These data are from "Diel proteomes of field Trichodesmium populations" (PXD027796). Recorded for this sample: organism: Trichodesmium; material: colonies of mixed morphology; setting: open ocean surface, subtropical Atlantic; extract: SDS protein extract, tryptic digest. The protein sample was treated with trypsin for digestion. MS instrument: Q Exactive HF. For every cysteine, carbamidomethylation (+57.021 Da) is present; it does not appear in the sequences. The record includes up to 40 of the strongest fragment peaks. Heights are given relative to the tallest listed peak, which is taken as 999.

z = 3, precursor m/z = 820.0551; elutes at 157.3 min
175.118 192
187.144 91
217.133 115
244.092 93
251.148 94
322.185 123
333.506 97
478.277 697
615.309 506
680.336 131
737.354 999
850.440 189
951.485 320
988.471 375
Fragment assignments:
175.118: y1
322.185: y2
478.277: y4
680.336: y6
737.354: y7
850.440: y8
951.485: y9
615.309: b6
988.471: b9
244.092: internal-DQ
Interpretation: KAQTGEPFEFDQETLGSDGVFR
Assignment confidence: good
Matched intensity: 90%
Cleavages seen: 9 of 21
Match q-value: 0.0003
Precursor neutral mass: 2457.143 Da